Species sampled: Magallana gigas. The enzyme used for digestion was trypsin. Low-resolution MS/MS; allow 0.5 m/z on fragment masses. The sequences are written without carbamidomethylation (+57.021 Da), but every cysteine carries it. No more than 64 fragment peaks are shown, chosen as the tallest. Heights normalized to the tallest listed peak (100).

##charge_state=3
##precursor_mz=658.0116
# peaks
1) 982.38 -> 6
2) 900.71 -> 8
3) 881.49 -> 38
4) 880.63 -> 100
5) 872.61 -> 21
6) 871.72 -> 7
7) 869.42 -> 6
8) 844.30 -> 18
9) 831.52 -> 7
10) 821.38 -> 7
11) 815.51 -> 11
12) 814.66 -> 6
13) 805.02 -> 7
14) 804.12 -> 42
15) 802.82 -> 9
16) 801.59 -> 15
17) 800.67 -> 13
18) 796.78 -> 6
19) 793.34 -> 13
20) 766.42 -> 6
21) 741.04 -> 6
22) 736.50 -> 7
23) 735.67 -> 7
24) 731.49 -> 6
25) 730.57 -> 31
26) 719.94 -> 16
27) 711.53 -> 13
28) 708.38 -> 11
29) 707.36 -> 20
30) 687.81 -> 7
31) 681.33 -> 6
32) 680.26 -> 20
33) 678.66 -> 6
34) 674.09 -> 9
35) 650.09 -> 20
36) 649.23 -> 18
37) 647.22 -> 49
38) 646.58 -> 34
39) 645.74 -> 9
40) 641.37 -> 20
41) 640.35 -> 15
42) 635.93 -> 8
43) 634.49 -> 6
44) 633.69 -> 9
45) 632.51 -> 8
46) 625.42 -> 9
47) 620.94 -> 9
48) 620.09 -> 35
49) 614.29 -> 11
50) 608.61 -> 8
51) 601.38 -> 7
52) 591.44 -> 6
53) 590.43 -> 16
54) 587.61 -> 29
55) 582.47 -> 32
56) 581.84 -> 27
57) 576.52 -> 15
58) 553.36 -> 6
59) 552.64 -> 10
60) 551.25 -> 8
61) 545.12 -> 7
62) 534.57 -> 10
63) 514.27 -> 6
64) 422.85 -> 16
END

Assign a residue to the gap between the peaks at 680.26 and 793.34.
Between the peaks lies a gap of 113.08, matching leucine or isoleucine (L/I), for which the residue mass is 113.08.

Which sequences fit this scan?
LVCESILHNLLEGPYSK, 0.99

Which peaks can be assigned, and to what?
{"y15++": 880.63, "b11++": 647.22, "y15+++": 587.61, "y6": 680.26, "b10++": 590.43, "y14++": 800.67, "b12++": 711.53, "y7": 793.34, "b7": 815.51, "y5": 551.25, "y11++": 635.93, "y6 isotope": 681.33}